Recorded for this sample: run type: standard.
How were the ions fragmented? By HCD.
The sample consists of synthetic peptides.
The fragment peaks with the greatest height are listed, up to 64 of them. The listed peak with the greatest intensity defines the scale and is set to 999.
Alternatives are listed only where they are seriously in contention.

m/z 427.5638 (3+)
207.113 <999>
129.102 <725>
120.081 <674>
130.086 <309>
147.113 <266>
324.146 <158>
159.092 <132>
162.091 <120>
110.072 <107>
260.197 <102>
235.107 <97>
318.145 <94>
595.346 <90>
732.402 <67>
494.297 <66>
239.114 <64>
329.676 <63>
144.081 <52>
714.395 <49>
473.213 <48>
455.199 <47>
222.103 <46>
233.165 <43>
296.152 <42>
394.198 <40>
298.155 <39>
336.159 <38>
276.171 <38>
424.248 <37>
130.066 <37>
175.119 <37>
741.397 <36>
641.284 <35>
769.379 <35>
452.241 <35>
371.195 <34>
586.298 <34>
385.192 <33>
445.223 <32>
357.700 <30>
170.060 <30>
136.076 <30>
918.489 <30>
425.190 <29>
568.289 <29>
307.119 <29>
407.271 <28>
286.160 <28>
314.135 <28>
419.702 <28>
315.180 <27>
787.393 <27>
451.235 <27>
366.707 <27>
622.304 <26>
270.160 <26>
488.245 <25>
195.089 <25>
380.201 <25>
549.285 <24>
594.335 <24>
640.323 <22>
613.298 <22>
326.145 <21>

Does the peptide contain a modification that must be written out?
No reportable modification.

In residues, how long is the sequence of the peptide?
10 amino acid residues.

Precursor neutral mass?
First m/z − 1.00728, then × 3: 1279.670 Da.

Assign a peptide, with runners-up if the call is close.
1) SFKWHTSFIK (prob. 99%)

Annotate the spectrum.
  110.072 immonium H
  120.081 immonium F
  129.102 y1-H2O
  130.086 y1-NH3
  147.113 y1
  159.092 immonium W
  207.113 a2
  235.107 b2
  239.114 internal HT
  260.197 y2
  276.171 internal FK
  296.152 internal WH-CO
  315.180 internal KW
  318.145 internal TSF-H2O
  324.146 internal WH
  326.145 internal HTS
  336.159 internal TSF
  357.700 y6-H2O++
  366.707 y6++
  385.192 b6-H2O++
  394.198 b6++
  407.271 y3
  451.235 y7-NH3++
  452.241 internal KWH
  473.213 internal HTSF
  494.297 y4
  549.285 b4
  595.346 y5
  714.395 y6-H2O
  732.402 y6
  769.379 b6-H2O
  787.393 b6
  918.489 y7